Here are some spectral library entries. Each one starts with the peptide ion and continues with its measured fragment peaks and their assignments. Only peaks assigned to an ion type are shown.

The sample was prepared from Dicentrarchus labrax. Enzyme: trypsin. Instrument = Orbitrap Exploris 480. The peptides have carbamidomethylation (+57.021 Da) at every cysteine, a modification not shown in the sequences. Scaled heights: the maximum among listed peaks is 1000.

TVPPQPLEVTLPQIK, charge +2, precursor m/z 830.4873
(129.1023,48) [y1-18]
(130.0861,14) [y1-17]
(147.1128,47) [y1]
(173.1286,62) [a2]
(195.1132,12) [int(PP)]
(198.1237,19) [int(PQ-28)]
(201.1235,36) [b2]
(226.1188,119) [int(PQ)]
(260.1969,50) [y2]
(323.1715,104) [int(PPQ)]
(339.2020,22) [int(QPL)]
(485.3086,151) [y4]
(533.3093,14) [int(PPQPL)]
(569.3478,18) [y10(2+)]
(624.3726,34) [y11-18(2+)]
(653.3845,13) [int(PLEVTL)]
(662.3500,17) [int(PPQPLE)]
(681.9034,38) [y12(2+)]
(699.4393,30) [y6]
(721.9216,18) [y13-17(2+)]
(730.4297,1000) [y13(2+)]
(844.4584,15) [b8-18]
(862.4700,32) [b8]
(927.5461,15) [y8]
(1137.6886,161) [y10]
(1265.7402,13) [y11]
(1362.7988,48) [y12]
(1459.8542,28) [y13]
ID confidence: 0.99

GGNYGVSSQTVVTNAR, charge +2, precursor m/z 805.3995
(136.0757,110) [imm. Y]
(175.1187,60) [y1]
(226.1185,70) [int(GVS-18)]
(229.0933,229) [b3]
(244.1293,129) [int(GVS)]
(320.1605,40) [int(YGV)]
(360.1965,59) [y3]
(364.1613,116) [a4]
(392.1559,45) [b4]
(432.1508,151) [b5-17]
(449.1774,79) [b5]
(461.2467,200) [y4]
(520.2549,50) [a6]
(531.2202,162) [b6-17]
(548.2489,58) [b6]
(560.3151,225) [y5]
(659.3870,115) [y6]
(760.4326,208) [y7]
(888.4907,154) [y8]
(975.5214,310) [y9]
(1044.5442,56) [y10-18]
(1045.5298,67) [y10-17]
(1062.5538,1000) [y10]
(1161.6216,186) [y11]
(1218.6444,484) [y12]
(1381.7150,43) [y13]
ID confidence: 0.99

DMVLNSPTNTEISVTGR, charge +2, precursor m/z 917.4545
(175.1188,47) [y1]
(185.1652,43) [int(VL-28)]
(202.0819,73) [int(NS)]
(213.1593,45) [int(VL)]
(219.0796,333) [a2]
(228.1343,75) [int(LN)]
(232.1405,77) [y2]
(247.0745,822) [b2]
(315.1666,85) [int(LNS)]
(318.1487,23) [a3]
(327.2026,44) [int(VLN)]
(333.1879,181) [y3]
(346.1428,688) [b3]
(432.2574,57) [y4]
(459.2266,96) [b4]
(519.2889,227) [y5]
(573.2692,30) [b5]
(587.8071,115) [y11(2+)]
(622.3185,80) [y12-18(2+)]
(631.3220,62) [y12(2+)]
(632.3739,126) [y6]
(643.2767,33) [b6-17]
(656.3224,20) [int(PTNTEI)]
(660.3014,77) [b6]
(679.3413,22) [y13-18(2+)]
(679.8352,42) [y13-17(2+)]
(736.3771,19) [y14-17(2+)]
(761.4151,102) [y7]
(862.4628,117) [y8]
(908.9470,19) [prec-17(2+)]
(976.5031,84) [y9]
(1077.5521,86) [y10]
(1156.5990,38) [y11-18]
(1157.5844,67) [y11-17]
(1174.6058,1000) [y11]
(1243.6204,55) [y12-18]
(1261.6377,456) [y12]
(1357.6804,58) [y13-18]
(1358.6587,147) [y13-17]
(1375.6827,559) [y13]
(1470.7545,20) [y14-18]
(1471.7468,74) [y14-17]
(1488.7653,195) [y14]
ID confidence: 0.99

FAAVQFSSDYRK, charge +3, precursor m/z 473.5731
(120.0808,1000) [imm. F]
(129.1023,293) [y1-18]
(130.0865,71) [y1-17]
(136.0757,261) [imm. Y]
(147.1128,172) [y1]
(191.1178,172) [a2]
(219.1130,99) [b2]
(290.1508,36) [b3]
(299.1725,38) [int(AVQ)]
(466.2750,107) [y3]
(506.7458,58) [y8-18(2+)]
(507.2404,126) [y8-17(2+)]
(581.3024,33) [y4]
(668.3351,66) [y5]
(755.3672,137) [y6]
(902.4355,168) [y7]
(1013.4761,43) [y8-17]
(1030.4963,61) [y8]
ID confidence: 0.99